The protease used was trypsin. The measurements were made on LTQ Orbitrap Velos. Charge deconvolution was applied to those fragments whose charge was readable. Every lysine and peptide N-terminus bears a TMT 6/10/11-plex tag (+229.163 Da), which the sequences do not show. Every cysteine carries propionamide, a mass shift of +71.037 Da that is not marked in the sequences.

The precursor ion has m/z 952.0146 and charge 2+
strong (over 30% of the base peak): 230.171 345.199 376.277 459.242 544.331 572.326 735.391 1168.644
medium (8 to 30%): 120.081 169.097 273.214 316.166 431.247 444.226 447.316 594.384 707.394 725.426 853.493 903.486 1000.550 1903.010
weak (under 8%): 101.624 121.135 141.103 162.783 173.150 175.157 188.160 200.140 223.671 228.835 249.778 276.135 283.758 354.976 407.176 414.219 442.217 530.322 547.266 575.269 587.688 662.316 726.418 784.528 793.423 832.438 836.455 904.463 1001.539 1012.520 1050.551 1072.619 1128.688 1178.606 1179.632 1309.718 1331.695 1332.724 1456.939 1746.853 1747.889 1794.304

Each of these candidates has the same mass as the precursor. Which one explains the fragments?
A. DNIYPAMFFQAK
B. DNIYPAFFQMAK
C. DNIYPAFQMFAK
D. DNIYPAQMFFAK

The answer is DNIYPAFQMFAK, option C.

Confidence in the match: 0.99
Assigned peaks: 459.24 b2, 572.33 b3, 544.33 a3, 735.39 b4, 230.17 intact tag, 1168.64 y8, 376.28 y1, 345.20 b1, 707.39 a4, 594.38 y3, 447.32 y2, 444.23 int. PAFQ, 431.25 a2, 725.43 y4, 903.49 b6, 169.10 int. PA, 120.08 imm(F), 853.49 y5, 316.17 int. PAF, 1000.55 y6, 1331.70 y9, 276.14 int. FQ, 141.10 int. PA-CO, 1050.55 b7, 575.27 int. PAFQM, 1178.61 b8, 836.46 y5-NH3, 407.18 int. FQM, 832.44 b5, 442.22 b2-NH3